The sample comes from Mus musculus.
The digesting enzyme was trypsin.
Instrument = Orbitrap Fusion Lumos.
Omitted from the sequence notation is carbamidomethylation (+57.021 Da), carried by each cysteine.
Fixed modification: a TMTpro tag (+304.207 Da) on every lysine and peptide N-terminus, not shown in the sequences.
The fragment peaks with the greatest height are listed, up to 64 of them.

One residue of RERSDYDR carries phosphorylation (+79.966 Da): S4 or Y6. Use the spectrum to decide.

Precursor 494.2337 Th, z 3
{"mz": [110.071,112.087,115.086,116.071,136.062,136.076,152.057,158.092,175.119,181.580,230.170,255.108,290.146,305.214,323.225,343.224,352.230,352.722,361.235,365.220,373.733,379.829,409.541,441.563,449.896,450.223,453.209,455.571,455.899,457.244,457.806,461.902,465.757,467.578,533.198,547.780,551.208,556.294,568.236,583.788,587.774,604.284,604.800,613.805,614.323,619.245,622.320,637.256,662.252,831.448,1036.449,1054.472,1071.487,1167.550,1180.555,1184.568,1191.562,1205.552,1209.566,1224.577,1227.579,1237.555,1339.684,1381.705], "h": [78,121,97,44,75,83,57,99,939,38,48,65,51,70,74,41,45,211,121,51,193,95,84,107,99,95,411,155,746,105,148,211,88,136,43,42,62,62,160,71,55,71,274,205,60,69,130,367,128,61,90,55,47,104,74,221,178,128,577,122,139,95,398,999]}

ion(s): y3 at 453.209 and y4 at 568.236 | fits: S4 | does not fit: Y6. The site is S4, and the peptide is written RERS[Phospho]DYDR.

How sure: 0.99
Fragment annotation:
175.119,y1
290.146,y2
453.209,y3
568.236,y4
373.733,b3 2+
158.092,y1-NH3
551.208,y4-NH3
637.256,y5-H3PO4
365.220,b3-NH3 2+
465.757,b5-H3PO4 2+
604.800,b7-H3PO4 2+
112.087,immonium R-NH3
136.076,immonium Y
305.214,cleaved tag